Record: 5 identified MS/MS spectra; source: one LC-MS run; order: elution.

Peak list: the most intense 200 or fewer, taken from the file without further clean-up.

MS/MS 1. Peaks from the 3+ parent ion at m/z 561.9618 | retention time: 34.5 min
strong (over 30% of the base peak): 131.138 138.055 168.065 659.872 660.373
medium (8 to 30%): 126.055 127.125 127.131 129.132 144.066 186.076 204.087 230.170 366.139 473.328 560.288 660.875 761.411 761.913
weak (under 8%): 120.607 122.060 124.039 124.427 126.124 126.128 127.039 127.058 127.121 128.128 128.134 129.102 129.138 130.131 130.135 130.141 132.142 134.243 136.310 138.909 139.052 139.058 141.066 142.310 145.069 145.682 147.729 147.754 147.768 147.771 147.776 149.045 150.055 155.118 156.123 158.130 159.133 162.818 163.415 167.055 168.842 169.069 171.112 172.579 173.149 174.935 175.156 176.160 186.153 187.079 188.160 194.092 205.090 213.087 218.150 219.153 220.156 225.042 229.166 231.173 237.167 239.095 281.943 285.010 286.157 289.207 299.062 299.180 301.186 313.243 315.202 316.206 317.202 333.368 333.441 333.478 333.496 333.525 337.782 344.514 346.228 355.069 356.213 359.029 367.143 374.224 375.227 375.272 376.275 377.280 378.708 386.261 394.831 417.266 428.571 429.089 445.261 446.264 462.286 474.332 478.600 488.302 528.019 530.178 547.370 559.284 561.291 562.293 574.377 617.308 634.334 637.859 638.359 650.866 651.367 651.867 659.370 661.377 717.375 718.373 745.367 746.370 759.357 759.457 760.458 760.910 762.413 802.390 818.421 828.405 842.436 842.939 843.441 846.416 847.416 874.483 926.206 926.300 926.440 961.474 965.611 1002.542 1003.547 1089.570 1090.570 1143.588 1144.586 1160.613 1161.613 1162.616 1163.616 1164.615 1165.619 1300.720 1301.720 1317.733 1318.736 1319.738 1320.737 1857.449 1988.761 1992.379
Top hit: [+229.1629]-SGADGQTPK[+229.1629] plus O-linked sugar of composition HexNAc1Hex1 (+365.132 Da), site not determined - very likely
Measured neutral mass: 1682.864 Da
Marked peaks: {"126.12": "reporter ion", "126.13": "reporter ion", "127.12": "reporter ion", "127.13": "reporter ion", "127.13": "reporter ion", "128.13": "reporter ion", "128.13": "reporter ion", "129.13": "reporter ion", "129.14": "reporter ion", "130.13": "reporter ion", "130.14": "reporter ion", "130.14": "reporter ion", "131.14": "reporter ion", "132.14": "reporter ion 13C", "138.06": "ox HexNAc fragment", "139.06": "ox HexNAc fragment 13C", "144.07": "ox HexNAc fragment", "145.07": "ox HexNAc fragment 13C", "168.07": "ox HexNAc-2H2O", "169.07": "ox HexNAc-2H2O 13C", "186.08": "ox HexNAc-H2O", "187.08": "ox HexNAc-H2O 13C", "204.09": "ox HexNAc", "205.09": "ox HexNAc 13C", "230.17": "cleaved tag", "231.17": "cleaved tag 13C", "289.21": "a1", "317.20": "b1", "366.14": "ox HexHexNAc", "367.14": "ox HexHexNAc 13C", "374.22": "b2", "375.23": "b2 13C", "376.28": "y1", "377.28": "y1 13C", "417.27": "a3", "445.26": "b3", "446.26": "b3 13C", "473.33": "y2", "474.33": "y2 13C", "560.29": "b4", "561.29": "b4 13C", "562.29": "b4 13C2", "574.38": "y3", "617.31": "b5", "659.87": "Y0^2", "660.37": "Y0^2 13C", "660.88": "Y0^2 13C2", "661.38": "Y0^2 13C3", "717.38": "a6", "718.37": "a6 13C", "745.37": "b6", "746.37": "b6 13C", "759.46": "y5", "760.46": "y5 13C", "761.41": "Y1^2", "761.91": "Y1^2 13C", "762.41": "Y1^2 13C2", "818.42": "a7", "842.44": "prec^2", "842.94": "prec^2 13C", "843.44": "prec^2 13C2", "846.42": "b7", "847.42": "b7 13C", "1318.74": "Y0", "1319.74": "Y0 13C", "1320.74": "Y0 13C2"}

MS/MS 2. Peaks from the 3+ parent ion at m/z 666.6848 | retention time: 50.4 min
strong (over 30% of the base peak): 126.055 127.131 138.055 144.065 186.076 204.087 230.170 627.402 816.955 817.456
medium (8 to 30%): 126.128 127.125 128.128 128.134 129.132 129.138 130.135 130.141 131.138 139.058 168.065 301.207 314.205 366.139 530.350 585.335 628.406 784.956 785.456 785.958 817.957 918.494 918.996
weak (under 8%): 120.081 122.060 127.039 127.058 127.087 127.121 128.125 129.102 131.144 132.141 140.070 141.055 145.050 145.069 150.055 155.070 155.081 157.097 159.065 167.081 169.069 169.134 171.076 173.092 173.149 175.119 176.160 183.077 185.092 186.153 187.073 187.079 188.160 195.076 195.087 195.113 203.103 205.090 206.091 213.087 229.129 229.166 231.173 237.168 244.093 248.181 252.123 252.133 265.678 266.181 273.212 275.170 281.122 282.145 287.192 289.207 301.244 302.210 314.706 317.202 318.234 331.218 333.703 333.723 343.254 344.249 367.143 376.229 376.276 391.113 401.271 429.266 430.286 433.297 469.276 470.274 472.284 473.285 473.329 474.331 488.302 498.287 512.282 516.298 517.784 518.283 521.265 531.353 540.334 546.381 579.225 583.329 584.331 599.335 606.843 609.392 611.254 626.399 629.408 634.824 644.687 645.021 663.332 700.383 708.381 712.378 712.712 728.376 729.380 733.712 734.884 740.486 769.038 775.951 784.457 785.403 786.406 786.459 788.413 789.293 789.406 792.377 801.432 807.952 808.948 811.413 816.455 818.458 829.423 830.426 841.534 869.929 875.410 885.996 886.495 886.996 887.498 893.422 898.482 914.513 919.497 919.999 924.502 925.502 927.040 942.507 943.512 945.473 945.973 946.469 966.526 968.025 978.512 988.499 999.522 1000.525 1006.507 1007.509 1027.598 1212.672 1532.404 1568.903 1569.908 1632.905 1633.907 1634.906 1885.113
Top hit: [+229.1629]-AQSM[+15.9949]ETLPPGK[+229.1629] with O-linked sugar of composition HexNAc1Hex1 (+365.132 Da) (unlocalised) - very likely
Measured neutral mass: 1997.033 Da
Marked peaks: {"126.13": "reporter ion", "127.09": "internal PG-CO", "127.12": "reporter ion", "127.13": "reporter ion", "127.13": "reporter ion", "128.13": "reporter ion", "128.13": "reporter ion", "128.13": "reporter ion", "129.13": "reporter ion", "129.14": "reporter ion", "130.14": "reporter ion", "130.14": "reporter ion", "131.14": "reporter ion", "131.14": "reporter ion", "132.14": "reporter ion 13C", "138.06": "ox HexNAc fragment", "139.06": "ox HexNAc fragment 13C", "144.07": "ox HexNAc fragment", "145.07": "ox HexNAc fragment 13C", "155.08": "internal PG", "168.07": "ox HexNAc-2H2O", "169.07": "ox HexNAc-2H2O 13C", "186.08": "ox HexNAc-H2O", "187.08": "ox HexNAc-H2O 13C", "195.11": "internal PP", "204.09": "ox HexNAc", "205.09": "ox HexNAc 13C", "206.09": "ox HexNAc 13C2", "230.17": "cleaved tag", "231.17": "cleaved tag 13C", "252.13": "internal PPG", "265.68": "y3^2", "266.18": "y3^2 13C", "273.21": "a1", "301.21": "b1", "302.21": "b1 13C", "314.21": "y4^2", "314.71": "y4^2 13C", "366.14": "ox HexHexNAc", "367.14": "ox HexHexNAc 13C", "376.28": "y1", "401.27": "a2", "429.27": "b2", "433.30": "y2", "488.30": "a3", "516.30": "b3", "530.35": "y3", "531.35": "y3 13C", "599.34": "b4-CH4SO", "609.39": "y4-H2O", "627.40": "y4", "628.41": "y4 13C", "629.41": "y4 13C2", "728.38": "b5-CH4SO", "729.38": "b5-CH4SO 13C", "740.49": "y5", "816.96": "Y0^2", "817.46": "Y0^2 13C", "817.96": "Y0^2 13C2", "818.46": "Y0^2 13C3", "829.42": "b6-CH4SO", "830.43": "b6-CH4SO 13C", "875.41": "b6-H2O", "893.42": "b6", "918.49": "Y1^2", "919.00": "Y1^2 13C", "919.50": "Y1^2 13C2", "920.00": "Y1^2 13C3", "942.51": "b7-CH4SO", "943.51": "b7-CH4SO 13C", "978.51": "a7", "999.52": "prec^2", "1006.51": "b7", "1007.51": "b7 13C", "1632.91": "Y0", "1633.91": "Y0 13C", "1634.91": "Y0 13C2"}

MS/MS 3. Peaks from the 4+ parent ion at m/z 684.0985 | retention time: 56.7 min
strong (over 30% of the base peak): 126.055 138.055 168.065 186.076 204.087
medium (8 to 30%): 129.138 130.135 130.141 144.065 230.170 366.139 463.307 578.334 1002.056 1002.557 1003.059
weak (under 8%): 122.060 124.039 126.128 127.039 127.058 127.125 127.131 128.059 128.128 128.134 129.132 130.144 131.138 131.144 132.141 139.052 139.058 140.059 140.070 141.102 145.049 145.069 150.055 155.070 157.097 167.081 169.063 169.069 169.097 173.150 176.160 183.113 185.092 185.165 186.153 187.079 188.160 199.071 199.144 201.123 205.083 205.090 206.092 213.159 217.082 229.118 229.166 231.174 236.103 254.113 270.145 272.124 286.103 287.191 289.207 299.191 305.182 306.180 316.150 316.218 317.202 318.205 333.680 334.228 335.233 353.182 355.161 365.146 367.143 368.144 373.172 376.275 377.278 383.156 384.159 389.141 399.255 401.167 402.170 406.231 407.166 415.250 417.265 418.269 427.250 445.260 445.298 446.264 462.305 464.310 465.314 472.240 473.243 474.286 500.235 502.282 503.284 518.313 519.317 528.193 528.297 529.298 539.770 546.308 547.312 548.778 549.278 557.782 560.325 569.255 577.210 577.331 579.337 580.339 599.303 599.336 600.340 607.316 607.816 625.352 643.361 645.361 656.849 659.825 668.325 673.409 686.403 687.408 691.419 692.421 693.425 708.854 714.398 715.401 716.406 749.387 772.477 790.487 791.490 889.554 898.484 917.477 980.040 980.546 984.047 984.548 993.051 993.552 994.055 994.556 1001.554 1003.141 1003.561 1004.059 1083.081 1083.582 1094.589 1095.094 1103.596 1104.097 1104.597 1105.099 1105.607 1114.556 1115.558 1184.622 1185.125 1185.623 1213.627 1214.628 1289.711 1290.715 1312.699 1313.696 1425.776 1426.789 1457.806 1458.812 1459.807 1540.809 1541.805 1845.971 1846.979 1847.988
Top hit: [+229.1629]-SQTPAPSSEVVLDSK[+229.1629] plus O-linked sugar of composition HexNAc2Hex2 (+730.264 Da), site not determined - very likely
Measured neutral mass: 2732.365 Da
Marked peaks: {"126.13": "reporter ion", "127.13": "reporter ion", "127.13": "reporter ion", "128.13": "reporter ion", "128.13": "reporter ion", "129.13": "reporter ion", "129.14": "reporter ion", "130.14": "reporter ion", "130.14": "reporter ion", "130.14": "reporter ion", "131.14": "reporter ion", "131.14": "reporter ion", "132.14": "reporter ion 13C", "138.06": "ox HexNAc fragment", "139.06": "ox HexNAc fragment 13C", "141.10": "internal PA-CO", "144.07": "ox HexNAc fragment", "145.07": "ox HexNAc fragment 13C", "157.10": "internal PS-CO", "167.08": "internal PS-H2O", "168.07": "ox HexNAc-2H2O", "169.07": "ox HexNAc-2H2O 13C", "169.10": "internal PA", "185.09": "internal PS", "185.17": "internal VL-CO", "186.08": "ox HexNAc-H2O", "187.08": "ox HexNAc-H2O 13C", "199.07": "internal SE-H2O", "199.14": "internal VV", "201.12": "internal EV-CO", "204.09": "ox HexNAc", "205.09": "ox HexNAc 13C", "206.09": "ox HexNAc 13C2", "213.16": "internal VL", "217.08": "internal SE", "229.12": "internal EV", "230.17": "cleaved tag", "231.17": "cleaved tag 13C", "254.11": "internal PSS-H2O", "270.15": "internal TPA", "272.12": "internal PSS", "289.21": "a1", "316.15": "internal SEV", "317.20": "b1", "318.21": "b1 13C", "353.18": "internal PAPS", "366.14": "ox HexHexNAc", "367.14": "ox HexHexNAc 13C", "368.14": "ox HexHexNAc 13C2", "376.28": "y1", "377.28": "y1 13C", "401.17": "internal PSSE", "402.17": "internal PSSE 13C", "417.27": "a2", "418.27": "a2 13C", "445.26": "b2", "445.30": "y2-H2O", "446.26": "b2 13C", "463.31": "y2", "464.31": "y2 13C", "465.31": "y2 13C2", "500.24": "internal PSSEV", "518.31": "a3", "519.32": "a3 13C", "528.30": "b3-H2O", "529.30": "b3-H2O 13C", "546.31": "b3", "547.31": "b3 13C", "560.33": "y3-H2O", "569.26": "internal PAPSSE", "578.33": "y3", "579.34": "y3 13C", "580.34": "y3 13C2", "599.30": "internal PSSEVV", "673.41": "y4-H2O", "686.40": "a5", "687.41": "a5 13C", "691.42": "y4", "692.42": "y4 13C", "693.43": "y4 13C2", "714.40": "b5", "715.40": "b5 13C", "716.41": "b5 13C2", "790.49": "y5", "791.49": "y5 13C", "1002.06": "Y0^2", "1002.56": "Y0^2 13C", "1003.06": "Y0^2 13C2", "1003.56": "Y0^2 13C3", "1103.60": "Y1^2", "1104.10": "Y1^2 13C", "1104.60": "Y1^2 13C2", "1105.10": "Y1^2 13C3", "1114.56": "b9", "1115.56": "b9 13C", "1185.62": "a10", "1213.63": "b10", "1214.63": "b10 13C"}

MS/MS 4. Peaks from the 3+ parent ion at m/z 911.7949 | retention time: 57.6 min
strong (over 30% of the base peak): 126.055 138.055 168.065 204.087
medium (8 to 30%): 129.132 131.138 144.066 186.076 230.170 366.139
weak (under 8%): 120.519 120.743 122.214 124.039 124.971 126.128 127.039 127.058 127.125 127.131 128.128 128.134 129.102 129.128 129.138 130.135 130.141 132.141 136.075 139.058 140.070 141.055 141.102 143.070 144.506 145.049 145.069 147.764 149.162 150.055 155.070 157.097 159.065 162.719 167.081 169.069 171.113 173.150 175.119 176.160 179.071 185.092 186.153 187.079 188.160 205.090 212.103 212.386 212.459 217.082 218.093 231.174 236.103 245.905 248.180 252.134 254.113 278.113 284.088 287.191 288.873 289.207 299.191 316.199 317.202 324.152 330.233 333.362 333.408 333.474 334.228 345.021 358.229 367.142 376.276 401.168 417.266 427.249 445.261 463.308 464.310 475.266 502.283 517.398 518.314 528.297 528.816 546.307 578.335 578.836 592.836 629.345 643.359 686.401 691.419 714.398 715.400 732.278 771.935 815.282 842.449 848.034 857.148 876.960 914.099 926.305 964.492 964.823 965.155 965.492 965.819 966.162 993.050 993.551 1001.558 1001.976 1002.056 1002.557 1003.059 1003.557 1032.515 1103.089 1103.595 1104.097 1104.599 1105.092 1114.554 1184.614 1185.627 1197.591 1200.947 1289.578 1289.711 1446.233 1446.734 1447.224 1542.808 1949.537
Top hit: [+229.1629]-SQTPAPSSEVVLDSK[+229.1629] + O-linked sugar of composition HexNAc2Hex2 (+730.264 Da) (site open) - very likely
Measured neutral mass: 2732.363 Da
Marked peaks: {"126.13": "reporter ion", "127.13": "reporter ion", "127.13": "reporter ion", "128.13": "reporter ion", "128.13": "reporter ion", "129.13": "reporter ion", "129.13": "reporter ion", "129.14": "reporter ion", "130.14": "reporter ion", "130.14": "reporter ion", "131.14": "reporter ion", "132.14": "reporter ion 13C", "138.06": "ox HexNAc fragment", "139.06": "ox HexNAc fragment 13C", "144.07": "ox HexNAc fragment", "145.07": "ox HexNAc fragment 13C", "157.10": "internal PS-CO", "167.08": "internal PS-H2O", "168.07": "ox HexNAc-2H2O", "169.07": "ox HexNAc-2H2O 13C", "185.09": "internal PS", "186.08": "ox HexNAc-H2O", "187.08": "ox HexNAc-H2O 13C", "204.09": "ox HexNAc", "205.09": "ox HexNAc 13C", "217.08": "internal SE", "230.17": "cleaved tag", "231.17": "cleaved tag 13C", "289.21": "a1", "317.20": "b1", "366.14": "ox HexHexNAc", "367.14": "ox HexHexNAc 13C", "401.17": "internal PSSE", "417.27": "a2", "445.26": "b2", "463.31": "y2", "464.31": "y2 13C", "518.31": "a3", "546.31": "b3", "578.34": "y3", "686.40": "a5", "691.42": "y4", "714.40": "b5", "715.40": "b5 13C", "1002.06": "Y0^2", "1002.56": "Y0^2 13C", "1003.06": "Y0^2 13C2", "1003.56": "Y0^2 13C3", "1103.60": "Y1^2", "1104.10": "Y1^2 13C", "1104.60": "Y1^2 13C2", "1105.09": "Y1^2 13C3"}

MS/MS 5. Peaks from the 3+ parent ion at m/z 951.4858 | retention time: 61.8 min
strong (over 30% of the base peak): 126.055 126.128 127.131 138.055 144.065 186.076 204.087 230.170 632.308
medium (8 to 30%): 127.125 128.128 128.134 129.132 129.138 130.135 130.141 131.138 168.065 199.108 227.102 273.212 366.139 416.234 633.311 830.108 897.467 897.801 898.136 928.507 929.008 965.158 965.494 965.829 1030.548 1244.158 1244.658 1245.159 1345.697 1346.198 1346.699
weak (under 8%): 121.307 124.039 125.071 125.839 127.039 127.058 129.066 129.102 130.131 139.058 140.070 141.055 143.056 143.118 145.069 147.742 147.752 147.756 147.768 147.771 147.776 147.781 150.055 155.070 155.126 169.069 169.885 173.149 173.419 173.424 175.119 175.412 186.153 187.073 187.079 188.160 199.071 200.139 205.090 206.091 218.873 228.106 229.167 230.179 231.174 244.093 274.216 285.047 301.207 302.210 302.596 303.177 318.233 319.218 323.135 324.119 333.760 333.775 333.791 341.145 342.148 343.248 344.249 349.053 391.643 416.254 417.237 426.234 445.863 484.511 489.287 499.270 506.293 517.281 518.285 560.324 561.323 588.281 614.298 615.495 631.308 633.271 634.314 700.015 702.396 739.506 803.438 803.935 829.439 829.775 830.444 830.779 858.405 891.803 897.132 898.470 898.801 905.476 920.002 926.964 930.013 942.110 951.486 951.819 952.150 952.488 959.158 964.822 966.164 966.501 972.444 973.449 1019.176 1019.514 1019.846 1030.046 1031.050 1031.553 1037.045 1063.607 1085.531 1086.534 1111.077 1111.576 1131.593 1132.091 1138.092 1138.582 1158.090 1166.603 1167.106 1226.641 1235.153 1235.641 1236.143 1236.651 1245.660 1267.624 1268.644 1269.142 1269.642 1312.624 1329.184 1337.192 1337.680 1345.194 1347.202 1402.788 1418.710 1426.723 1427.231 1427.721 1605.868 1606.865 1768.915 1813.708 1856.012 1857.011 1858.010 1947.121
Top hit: [+229.1629]-ADTDPENLPEISSQK[+229.1629]TQR, carrying O-linked sugar of composition HexNAc1Hex1 (+365.132 Da) at an undetermined site - very likely
Measured neutral mass: 2851.436 Da
Marked peaks: {"126.13": "reporter ion", "127.13": "reporter ion", "127.13": "reporter ion", "128.13": "reporter ion", "128.13": "reporter ion", "129.13": "reporter ion", "129.14": "reporter ion", "130.13": "reporter ion", "130.14": "reporter ion", "130.14": "reporter ion", "131.14": "reporter ion", "138.06": "ox HexNAc fragment", "139.06": "ox HexNAc fragment 13C", "144.07": "ox HexNAc fragment", "145.07": "ox HexNAc fragment 13C", "168.07": "ox HexNAc-2H2O", "169.07": "ox HexNAc-2H2O 13C", "175.12": "y1", "186.08": "ox HexNAc-H2O", "187.08": "ox HexNAc-H2O 13C", "199.11": "internal PE-CO", "204.09": "ox HexNAc", "205.09": "ox HexNAc 13C", "206.09": "ox HexNAc 13C2", "227.10": "internal PE", "228.11": "internal PE 13C", "230.17": "cleaved tag", "231.17": "cleaved tag 13C", "244.09": "internal EN", "273.21": "a1", "274.22": "a1 13C", "301.21": "b1", "302.21": "b1 13C", "323.14": "internal PEN-H2O", "341.15": "internal PEN", "342.15": "internal PEN 13C", "366.14": "ox HexHexNAc", "416.23": "b2", "417.24": "b2 13C", "489.29": "a3", "517.28": "b3", "518.29": "b3 13C", "614.30": "b4-H2O", "632.31": "b4", "633.31": "b4 13C", "634.31": "b4 13C2", "829.78": "Y0^3", "830.11": "Y0^3 13C", "830.44": "Y0^3 13C2", "830.78": "Y0^3 13C3", "858.41": "b6", "897.47": "Y1^3", "897.80": "Y1^3 13C", "898.14": "Y1^3 13C2", "898.47": "Y1^3 13C3", "920.00": "y14-NH3^2", "928.51": "y14^2", "929.01": "y14^2 13C", "951.49": "prec^3", "972.44": "b7", "973.45": "b7 13C", "1085.53": "b8", "1086.53": "b8 13C", "1244.16": "Y0^2", "1244.66": "Y0^2 13C", "1245.16": "Y0^2 13C2", "1245.66": "Y0^2 13C3", "1345.70": "Y1^2", "1346.20": "Y1^2 13C", "1346.70": "Y1^2 13C2", "1347.20": "Y1^2 13C3", "1402.79": "y10", "1426.72": "prec^2", "1427.23": "prec^2 13C", "1427.72": "prec^2 13C2", "1856.01": "y14", "1857.01": "y14 13C", "1858.01": "y14 13C2"}

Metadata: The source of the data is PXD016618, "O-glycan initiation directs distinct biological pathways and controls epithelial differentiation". The sample originates from Homo sapiens. Reduction, alkylation, tryptic digestion, neuraminidase desialylation, TMT10plex labelling of wild type and GALNT1/2/3 knockout clones, Jacalin lectin weak affinity enrichment, high pH fractionation; nanoLC on Orbitrap Fusion with HCD/ETD fragmentation. The sample: run type: fraction series; strain: HaCaT; material: keratinocyte cell line; extract: Jacalin lectin enriched desialylated O-glycopeptides; method: TMT10plex, Orbitrap Fusion, HCD/ETD; mixed conditions: wild type, GALNT1 knockout, GALNT2 knockout, GALNT3 knockout (three clones each); fraction: high pH fraction 3. Digested with trypsin.